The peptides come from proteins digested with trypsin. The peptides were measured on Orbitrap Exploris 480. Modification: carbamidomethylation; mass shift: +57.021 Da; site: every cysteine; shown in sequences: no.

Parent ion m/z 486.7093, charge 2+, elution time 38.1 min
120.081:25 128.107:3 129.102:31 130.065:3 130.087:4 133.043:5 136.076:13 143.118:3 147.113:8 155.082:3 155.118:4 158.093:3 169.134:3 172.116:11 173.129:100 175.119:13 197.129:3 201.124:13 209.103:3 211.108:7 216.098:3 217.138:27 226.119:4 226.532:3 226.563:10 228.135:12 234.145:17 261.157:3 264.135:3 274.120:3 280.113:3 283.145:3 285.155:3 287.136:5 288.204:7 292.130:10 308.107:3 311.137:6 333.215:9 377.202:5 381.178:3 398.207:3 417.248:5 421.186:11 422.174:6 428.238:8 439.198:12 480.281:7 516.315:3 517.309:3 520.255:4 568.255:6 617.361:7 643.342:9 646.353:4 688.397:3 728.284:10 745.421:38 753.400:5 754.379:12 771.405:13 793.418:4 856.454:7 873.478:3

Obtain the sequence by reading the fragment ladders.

The precursor sits at m/z 486.7093 with charge 2+, so the neutral mass is 971.404 Da.

y series, reading in from the C-terminus, initial value water plus a proton (19.018):
y1 147.113: +128.095 = K
y2 261.157: +114.044 = N
y3 421.186: +160.029 = C(+57.02)
y4 568.255: +147.069 = F
y5 728.284: +160.029 = C(+57.02)
End of the y ladder to MH+: 244.13 = a gap (could be F + P, or L/I + M, in either order)

Sequence with mass gaps: [244.13]CFCNK.

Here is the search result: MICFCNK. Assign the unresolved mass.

244.13 = MI (calculated 244.125)
Calculated mass 971.403 Da; observed 971.404 Da.

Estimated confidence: confident
Annotation: y_1 147.113 | y_2 261.157 | y_3 421.186 | y_4 568.255 | y_5 728.284 | y_1-H2O 129.102 | y_1-NH3 130.087 | a_2 217.138 | F immonium 120.081 | C(cam) immonium 133.043